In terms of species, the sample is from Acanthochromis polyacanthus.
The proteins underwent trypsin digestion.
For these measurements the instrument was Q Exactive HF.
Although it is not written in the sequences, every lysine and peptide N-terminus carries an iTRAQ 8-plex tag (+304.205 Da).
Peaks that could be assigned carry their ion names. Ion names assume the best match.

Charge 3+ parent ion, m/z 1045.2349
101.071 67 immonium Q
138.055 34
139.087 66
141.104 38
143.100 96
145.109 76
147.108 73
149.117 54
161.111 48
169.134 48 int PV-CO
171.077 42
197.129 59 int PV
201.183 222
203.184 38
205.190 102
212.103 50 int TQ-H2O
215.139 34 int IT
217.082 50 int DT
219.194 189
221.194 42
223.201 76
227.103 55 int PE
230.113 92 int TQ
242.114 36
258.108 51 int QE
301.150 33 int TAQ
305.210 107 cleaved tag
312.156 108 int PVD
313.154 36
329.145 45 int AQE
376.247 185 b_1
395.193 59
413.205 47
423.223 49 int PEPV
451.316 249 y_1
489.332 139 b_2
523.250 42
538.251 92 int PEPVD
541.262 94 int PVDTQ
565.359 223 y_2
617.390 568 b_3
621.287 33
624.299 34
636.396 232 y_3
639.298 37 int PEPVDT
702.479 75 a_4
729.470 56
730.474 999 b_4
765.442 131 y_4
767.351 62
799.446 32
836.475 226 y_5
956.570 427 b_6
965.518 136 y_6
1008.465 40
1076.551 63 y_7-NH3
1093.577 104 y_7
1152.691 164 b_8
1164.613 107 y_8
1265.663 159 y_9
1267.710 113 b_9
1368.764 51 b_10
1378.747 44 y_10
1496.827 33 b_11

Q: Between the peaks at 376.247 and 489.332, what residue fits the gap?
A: Subtraction gives 113.085, which matches the residue mass of leucine or isoleucine (L/I) (113.084).

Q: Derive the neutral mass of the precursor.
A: 3132.683 Da, found by subtracting 1.00728 from the m/z and multiplying the difference by 3.

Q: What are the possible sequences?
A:
- ALQIPEPVDTQTSAITAQEAEANK: 99%

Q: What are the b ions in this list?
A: b1, b2, b3, b4, b6, b8, b9, b10 and b11.

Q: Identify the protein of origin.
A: ATP synthase subunit d, mitochondrial (A0A3Q1G8A2), residues 76 to 99.

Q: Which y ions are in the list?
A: y1, y2, y3, y4, y5, y6, y7, y8, y9 and y10.